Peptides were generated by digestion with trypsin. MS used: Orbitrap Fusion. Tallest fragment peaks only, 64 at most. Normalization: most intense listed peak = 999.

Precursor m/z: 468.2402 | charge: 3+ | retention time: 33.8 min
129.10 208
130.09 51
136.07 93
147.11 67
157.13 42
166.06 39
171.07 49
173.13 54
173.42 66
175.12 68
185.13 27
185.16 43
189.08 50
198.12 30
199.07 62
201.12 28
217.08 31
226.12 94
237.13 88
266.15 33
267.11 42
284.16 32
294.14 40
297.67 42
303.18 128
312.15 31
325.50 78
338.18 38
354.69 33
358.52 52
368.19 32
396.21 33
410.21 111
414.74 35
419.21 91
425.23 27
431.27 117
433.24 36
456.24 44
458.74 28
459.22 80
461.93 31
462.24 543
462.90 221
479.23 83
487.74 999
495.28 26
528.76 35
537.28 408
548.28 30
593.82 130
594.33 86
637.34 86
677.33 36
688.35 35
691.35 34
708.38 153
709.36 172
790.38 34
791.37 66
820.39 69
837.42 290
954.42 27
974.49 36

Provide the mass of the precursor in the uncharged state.
First m/z − 1.00728, then × 3: 1401.699 Da.

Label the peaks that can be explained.
y7(2+) 487.74
precursor-H2O(3+) 462.24
y8(2+) 537.28
y6 837.42
y5 708.38
y9(2+) 593.82
y2 303.18
y3 431.27
y6-H2O(2+) 410.21
imm Y 136.07
y6(2+) 419.21
internal VH 237.13
y10(2+) 637.34
y4 594.33
y7-NH3(2+) 479.23
y6-NH3 820.39
y1 175.12
b7-H2O 791.37
b2-H2O 199.07
internal SI-CO 173.13
y8(3+) 358.52
a2 189.08
internal HE 267.11
y4(2+) 297.67
b6-H2O 677.33
y7 974.49
y8-NH3(2+) 528.76
y5-NH3 691.35
y9(3+) 396.21
y5(2+) 354.69
b2 217.08
b3-H2O 312.15
b5-H2O 548.28
internal SI 201.12
b8-H2O 954.42
y10(3+) 425.23

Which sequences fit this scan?
ESIVHENYKQR (prob. 0.99)